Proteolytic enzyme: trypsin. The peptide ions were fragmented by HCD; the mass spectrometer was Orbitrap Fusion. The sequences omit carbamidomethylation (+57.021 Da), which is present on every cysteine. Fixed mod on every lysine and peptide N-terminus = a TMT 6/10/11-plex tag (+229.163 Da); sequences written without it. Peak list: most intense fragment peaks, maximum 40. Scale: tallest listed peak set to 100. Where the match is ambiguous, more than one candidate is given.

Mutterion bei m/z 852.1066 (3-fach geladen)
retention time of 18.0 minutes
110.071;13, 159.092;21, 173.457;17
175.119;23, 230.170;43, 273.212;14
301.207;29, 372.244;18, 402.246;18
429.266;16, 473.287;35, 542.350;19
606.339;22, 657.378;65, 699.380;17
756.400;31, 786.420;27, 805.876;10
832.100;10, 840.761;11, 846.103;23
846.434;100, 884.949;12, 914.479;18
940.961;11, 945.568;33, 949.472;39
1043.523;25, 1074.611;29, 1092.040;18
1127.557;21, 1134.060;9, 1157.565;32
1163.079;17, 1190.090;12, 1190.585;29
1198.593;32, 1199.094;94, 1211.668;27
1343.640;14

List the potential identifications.
AAGIDEQENWHEGKENIR - almost certain

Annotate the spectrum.
175.12 = y_1 | 402.25 = y_3 | 945.57 = y_6 | 473.29 = y_6(2+) | 1074.61 = y_7 | 1211.67 = y_8 | 606.34 = y_8(2+) | 699.38 = y_9(2+) | 756.40 = y_10(2+) | 884.95 = y_12(2+) | 949.47 = y_13(2+) | 1092.04 = y_16(2+) | 1127.56 = y_17(2+) | 301.21 = b_1 | 372.24 = b_2 | 429.27 = b_3 | 542.35 = b_4 | 657.38 = b_5 | 786.42 = b_6 | 914.48 = b_7 | 1043.52 = b_8 | 1157.57 = b_9 | 1343.64 = b_10 | 1134.06 = b_16(2+) | 940.96 = y_13-NH3(2+) | 273.21 = a_1 | 846.10 = precursor-H2O(3+) | 846.43 = precursor-NH3(3+) | 110.07 = immonium H | 159.09 = immonium W | 230.17 = tag ion

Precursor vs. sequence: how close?
Calculated m/z: 852.1065; error: +0.1 ppm.